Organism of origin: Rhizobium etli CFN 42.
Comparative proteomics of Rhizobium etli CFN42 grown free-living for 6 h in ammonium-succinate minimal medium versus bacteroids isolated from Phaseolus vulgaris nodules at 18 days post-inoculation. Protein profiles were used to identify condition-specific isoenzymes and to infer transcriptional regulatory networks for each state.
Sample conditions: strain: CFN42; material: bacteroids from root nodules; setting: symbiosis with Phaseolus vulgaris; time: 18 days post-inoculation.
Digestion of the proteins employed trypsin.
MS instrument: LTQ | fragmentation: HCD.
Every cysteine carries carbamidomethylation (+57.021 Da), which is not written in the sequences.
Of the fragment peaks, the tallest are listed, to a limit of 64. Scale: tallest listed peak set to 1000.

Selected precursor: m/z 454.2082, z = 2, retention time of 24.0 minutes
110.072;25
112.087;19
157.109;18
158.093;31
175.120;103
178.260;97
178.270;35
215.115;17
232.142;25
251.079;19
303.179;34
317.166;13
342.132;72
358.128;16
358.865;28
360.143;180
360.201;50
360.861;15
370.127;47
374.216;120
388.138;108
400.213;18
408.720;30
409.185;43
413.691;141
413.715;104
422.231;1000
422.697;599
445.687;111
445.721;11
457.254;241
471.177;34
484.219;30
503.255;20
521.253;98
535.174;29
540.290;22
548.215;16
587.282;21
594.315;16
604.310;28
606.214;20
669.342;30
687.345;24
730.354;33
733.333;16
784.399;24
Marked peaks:
- y1 +R, 175.120
- y2 +G, 232.142
- y3 +A, 303.179
- y4 +G, 360.201
- b4, 548.215
- y1-H2O, 157.109
- y1-NH3, 158.093
- y2-NH3, 215.115
- b4-CH4SO, 484.219
- immonium R-NH3, 112.087
Putative peptide: REM(+15.99)DGAGR
Confidence: 90%
Modified residues: oxidation on M3 | Chemical formula: C33H58N14O14S | Monoisotopic mass: 906.3978 Da | Precursor error: +4.5 ppm | Bond coverage: 4 of 7 | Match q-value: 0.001 | Protein match: Hypothetical conserved protein (RHE_CH03798, Q2K3P0) | Observed mass: 906.402 Da | Order not shown by the fragments: R1-D4